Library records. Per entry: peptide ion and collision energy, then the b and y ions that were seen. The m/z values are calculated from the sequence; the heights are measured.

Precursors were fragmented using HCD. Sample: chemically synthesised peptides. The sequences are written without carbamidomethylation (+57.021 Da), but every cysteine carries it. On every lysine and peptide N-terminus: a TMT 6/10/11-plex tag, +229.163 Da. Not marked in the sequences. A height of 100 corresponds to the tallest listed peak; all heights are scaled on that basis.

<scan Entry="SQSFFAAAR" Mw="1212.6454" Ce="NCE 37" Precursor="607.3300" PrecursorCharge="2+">
<MZ>175.1190 246.1561 317.2022 388.2303 445.2608 532.2928 535.2987 679.3613 682.3671 769.3992 826.4297 897.4668 968.5039</MZ>
<intensity>100 8 30 10 21 36 11 92 12 23 68 85 38</intensity>
<label>"y1" "y2" "b1" "y4" "b2" "b3" "y5" "b4" "y6" "y7" "b5" "b6" "b7"</label>
</scan>

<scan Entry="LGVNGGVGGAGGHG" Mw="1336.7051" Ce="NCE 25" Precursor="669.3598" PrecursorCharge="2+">
<MZ>213.0982 327.1411 343.2543 398.1783 455.1997 499.3441 512.2212 631.8438 826.4984 839.3754 940.5413 995.4653 1011.5784 1068.6000 1125.6213</MZ>
<intensity>26 12 8 11 6 6 14 100 12 6 18 5 11 10 23</intensity>
<label>"y2" "y4" "b1" "y5" "y6" "b3" "y7" "b13^2" "b7" "y11" "b9" "y13" "b10" "b11" "b12"</label>
</scan>

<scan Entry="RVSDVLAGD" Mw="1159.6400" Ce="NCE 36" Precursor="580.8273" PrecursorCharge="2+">
<MZ>134.0448 191.0663 262.1034 344.2030 375.1874 386.2713 393.7372 450.2792 485.7978 514.3085 687.3987 786.4671 899.5512 970.5883</MZ>
<intensity>12 20 9 100 1 2 34 68 48 19 23 17 12 4</intensity>
<label>"y1" "y2" "y3" "b4^2" "y4" "b1" "b5^2" "b6^2" "b7^2" "b8^2" "b4" "b5" "b6" "b7"</label>
</scan>

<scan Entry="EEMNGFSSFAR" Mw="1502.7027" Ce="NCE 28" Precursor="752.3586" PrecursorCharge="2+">
<MZ>175.1190 246.1561 359.2128 393.2245 480.2565 488.2554 567.2885 619.2959 714.3569 733.3388 771.3784 790.3603 885.4213 937.4287 1016.4619 1024.4607 1111.4928 1145.5044 1329.5983</MZ>
<intensity>100 10 85 13 11 83 15 31 7 35 37 45 35 41 69 30 38 58 51</intensity>
<label>"y1" "y2" "b1" "y3" "y4" "b2" "y5" "b3" "y6" "b4" "y7" "b5" "y8" "b6" "y9" "b7" "b8" "y10" "b10"</label>
</scan>

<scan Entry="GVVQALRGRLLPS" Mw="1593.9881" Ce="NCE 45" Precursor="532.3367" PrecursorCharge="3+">
<MZ>106.0499 203.1026 287.1917 316.1867 386.2601 399.7509 456.2929 477.3083 485.3285 491.8115 505.8191 555.8408 583.8696 585.3719 613.3871 640.4116 642.3933 654.9092 684.4242 797.5082</MZ>
<intensity>1 100 13 3 74 1 1 8 57 3 7 2 3 6 31 5 13 1 17 6</intensity>
<label>"y1" "y2" "b1" "y3" "b2" "y7^2" "y8^2" "b7^2" "b3" "y9^2" "b8^2" "y10^2" "b9^2" "y5" "b4" "b10^2" "y6" "y12^2" "b5" "b6"</label>
</scan>

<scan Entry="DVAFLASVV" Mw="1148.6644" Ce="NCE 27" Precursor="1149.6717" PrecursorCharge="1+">
<MZ>345.1971 444.2656 515.3027 662.3711 775.4551 846.4922 933.5243 1032.5928</MZ>
<intensity>11 23 38 67 94 100 68 42</intensity>
<label>"b1" "b2" "b3" "b4" "b5" "b6" "b7" "b8"</label>
</scan>

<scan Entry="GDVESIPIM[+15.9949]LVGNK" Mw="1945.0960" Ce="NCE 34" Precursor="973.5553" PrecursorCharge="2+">
<MZ>287.1917 376.2757 402.2186 490.3187 501.2870 547.3401 630.3297 646.4086 717.3616 759.4926 830.4457 906.5280 927.4985 1040.5825 1116.6648</MZ>
<intensity>6 29 63 11 20 66 40 23 83 17 100 9 9 11 23</intensity>
<label>"b1" "y1" "b2" "y2" "b3" "y3" "b4" "y4" "b5" "y5" "b6" "y6" "b7" "b8" "y8"</label>
</scan>

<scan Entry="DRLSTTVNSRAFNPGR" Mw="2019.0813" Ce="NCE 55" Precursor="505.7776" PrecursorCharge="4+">
<MZ>165.1002 175.1190 232.1404 251.1528 307.6948 329.1932 345.1971 351.2108 401.7346 443.2361 452.2585 453.9229 501.2982 501.7927 509.7625 558.8141 590.3045 602.3302 661.3416 903.5097 904.4748</MZ>
<intensity>4 100 15 30 3 56 56 4 6 23 20 6 5 8 2 13 12 5 16 3 2</intensity>
<label>"y3^2" "y1" "y2" "b2^2" "b3^2" "y3" "b1" "b4^2" "b5^2" "y4" "b6^2" "b10^3" "b2" "b7^2" "y9^2" "b8^2" "y5" "b9^2" "y6" "b6" "y8"</label>
</scan>

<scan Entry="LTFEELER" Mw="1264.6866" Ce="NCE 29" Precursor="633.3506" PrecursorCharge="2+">
<MZ>175.1190 343.2543 417.2456 444.3019 546.2882 591.3704 720.4130 822.3992 849.4556 923.4469 962.5396 1091.5822</MZ>
<intensity>100 33 32 6 27 6 36 6 63 45 33 91</intensity>
<label>"y1" "b1" "y3" "b2" "y4" "b3" "b4" "y6" "b5" "y7" "b6" "b7"</label>
</scan>

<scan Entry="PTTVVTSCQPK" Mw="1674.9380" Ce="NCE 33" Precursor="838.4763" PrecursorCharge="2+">
<MZ>327.2230 376.2757 428.2707 473.3285 529.3184 601.3871 628.3867 727.4551 761.4177 828.5028 848.4498 915.5349 949.4974 1048.5658 1075.5656 1147.6343 1203.6241 1248.6819 1349.7296</MZ>
<intensity>2 11 15 100 28 12 40 36 12 19 18 6 32 25 7 8 21 5 3</intensity>
<label>"b1" "y1" "b2" "y2" "b3" "y3" "b4" "b5" "y4" "b6" "y5" "b7" "y6" "y7" "b8" "y8" "b9" "y9" "y10"</label>
</scan>

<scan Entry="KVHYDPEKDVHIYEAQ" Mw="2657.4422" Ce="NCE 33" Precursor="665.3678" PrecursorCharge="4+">
<MZ>147.0764 218.1135 294.2177 343.7519 347.1561 367.8867 412.2813 493.8130 510.2195 551.3265 562.3378 587.4281 599.8528 600.6802 633.7029 664.3741 666.3615 679.3893 717.0839 771.4384 779.4092 814.4526 838.1317 900.5166 950.0508 1101.6458</MZ>
<intensity>32 19 4 3 2 3 9 5 4 77 1 2 1 51 64 4 6 100 23 9 5 13 7 5 2 5</intensity>
<label>"y1" "y2" "b1^2" "b2^2" "y3" "b5^3" "b3^2" "b4^2" "y4" "b5^2" "b8^3" "b1" "b6^2" "b9^3" "b10^3" "b7^2" "y9^2" "b11^3" "b12^3" "b13^3" "y11^2" "b14^3" "b15^3" "b9^2" "b10^2" "b5"</label>
</scan>

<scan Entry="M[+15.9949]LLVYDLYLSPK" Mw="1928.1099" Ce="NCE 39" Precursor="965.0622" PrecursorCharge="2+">
<MZ>376.2757 377.2056 473.3285 490.2897 560.3605 603.3737 673.4446 702.4421 836.5079 949.5920 980.5324 1064.6189 1093.6165 1227.6823 1256.6798 1326.7506</MZ>
<intensity>44 16 100 10 29 11 11 7 7 8 5 4 3 5 1 2</intensity>
<label>"y1" "b1" "y2" "b2" "y3" "b3" "y4" "b4" "y5" "y6" "b6" "y7" "b7" "y8" "b8" "y9"</label>
</scan>

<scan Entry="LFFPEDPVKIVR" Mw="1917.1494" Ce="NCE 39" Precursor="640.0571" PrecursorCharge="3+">
<MZ>175.1190 343.2543 470.8289 490.3227 528.3423 637.3911 641.3900 714.9243 766.4499 788.4584 863.4865 940.6505 978.5134 1281.7728</MZ>
<intensity>9 10 100 11 3 12 5 2 1 2 2 2 11 1</intensity>
<label>"y1" "b1" "y6^2" "b2" "y7^2" "b3" "y9^2" "y10^2" "b9^2" "y11^2" "b5" "y6" "b6" "y9"</label>
</scan>

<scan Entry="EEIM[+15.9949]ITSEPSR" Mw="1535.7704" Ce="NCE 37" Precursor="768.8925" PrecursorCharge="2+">
<MZ>175.1190 262.1510 359.2037 488.2554 575.2784 601.3395 676.3260 748.3749 789.4101 861.4589 936.4455 962.5066 1049.5386 1178.5812</MZ>
<intensity>38 1 100 60 14 34 13 13 13 5 2 3 4 7</intensity>
<label>"y1" "y2" "y3" "b2" "y5" "b3" "y6" "b4" "y7" "b5" "y8" "b6" "b7" "b8"</label>
</scan>